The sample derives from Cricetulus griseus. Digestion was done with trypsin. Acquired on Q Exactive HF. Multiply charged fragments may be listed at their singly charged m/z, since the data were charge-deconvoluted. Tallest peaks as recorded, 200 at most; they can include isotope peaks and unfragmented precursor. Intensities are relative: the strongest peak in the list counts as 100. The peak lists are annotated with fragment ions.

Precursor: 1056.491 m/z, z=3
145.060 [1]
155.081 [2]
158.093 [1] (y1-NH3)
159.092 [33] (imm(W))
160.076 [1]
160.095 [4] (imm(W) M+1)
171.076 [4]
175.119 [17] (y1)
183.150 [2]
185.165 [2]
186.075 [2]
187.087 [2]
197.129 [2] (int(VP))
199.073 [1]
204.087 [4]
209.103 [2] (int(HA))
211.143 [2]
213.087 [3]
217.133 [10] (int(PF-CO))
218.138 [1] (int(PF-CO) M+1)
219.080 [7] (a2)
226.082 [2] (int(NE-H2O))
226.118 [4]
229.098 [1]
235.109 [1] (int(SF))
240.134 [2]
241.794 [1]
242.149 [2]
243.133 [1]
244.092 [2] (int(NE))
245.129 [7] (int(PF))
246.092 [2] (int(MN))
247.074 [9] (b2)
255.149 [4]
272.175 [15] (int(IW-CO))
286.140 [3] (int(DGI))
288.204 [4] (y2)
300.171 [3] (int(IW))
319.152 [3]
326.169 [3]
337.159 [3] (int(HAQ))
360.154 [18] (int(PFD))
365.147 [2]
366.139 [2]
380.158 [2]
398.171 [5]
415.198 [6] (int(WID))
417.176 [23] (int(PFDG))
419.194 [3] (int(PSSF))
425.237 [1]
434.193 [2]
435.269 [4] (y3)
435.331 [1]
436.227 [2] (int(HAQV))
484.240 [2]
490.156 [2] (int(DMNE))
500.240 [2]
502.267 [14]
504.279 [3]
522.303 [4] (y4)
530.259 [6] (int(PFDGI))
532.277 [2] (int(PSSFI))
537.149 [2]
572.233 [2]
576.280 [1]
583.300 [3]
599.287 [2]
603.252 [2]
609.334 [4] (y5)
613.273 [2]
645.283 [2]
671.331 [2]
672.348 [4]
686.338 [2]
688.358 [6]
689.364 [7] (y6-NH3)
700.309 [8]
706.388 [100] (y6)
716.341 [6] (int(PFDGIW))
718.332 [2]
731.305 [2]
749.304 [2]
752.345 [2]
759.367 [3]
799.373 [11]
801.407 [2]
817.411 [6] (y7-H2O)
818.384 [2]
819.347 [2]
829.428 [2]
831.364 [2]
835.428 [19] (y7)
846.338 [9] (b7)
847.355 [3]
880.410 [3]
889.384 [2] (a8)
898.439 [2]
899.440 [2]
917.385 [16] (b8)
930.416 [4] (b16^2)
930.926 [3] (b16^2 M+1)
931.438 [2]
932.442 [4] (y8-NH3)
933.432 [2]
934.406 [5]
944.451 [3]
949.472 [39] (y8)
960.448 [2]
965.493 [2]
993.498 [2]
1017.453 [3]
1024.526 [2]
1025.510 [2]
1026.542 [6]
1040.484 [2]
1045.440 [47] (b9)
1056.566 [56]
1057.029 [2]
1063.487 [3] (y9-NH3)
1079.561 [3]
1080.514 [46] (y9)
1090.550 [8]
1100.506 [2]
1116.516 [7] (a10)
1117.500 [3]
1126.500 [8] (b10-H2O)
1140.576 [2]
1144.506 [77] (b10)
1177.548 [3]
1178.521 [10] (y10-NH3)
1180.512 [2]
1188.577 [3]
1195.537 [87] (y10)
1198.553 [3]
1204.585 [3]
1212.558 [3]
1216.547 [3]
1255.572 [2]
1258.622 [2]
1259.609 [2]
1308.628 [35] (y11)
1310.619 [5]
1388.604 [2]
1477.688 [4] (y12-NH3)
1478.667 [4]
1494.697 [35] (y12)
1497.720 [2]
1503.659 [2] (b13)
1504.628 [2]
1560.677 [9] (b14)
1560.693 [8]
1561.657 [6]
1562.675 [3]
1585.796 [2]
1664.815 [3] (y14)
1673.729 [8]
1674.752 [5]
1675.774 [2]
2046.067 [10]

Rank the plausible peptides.
DMVSEFHAQVPFDGIWIDMNEPSSFIR, probability 0.99

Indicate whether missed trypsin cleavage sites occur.
Missed cleavages: none.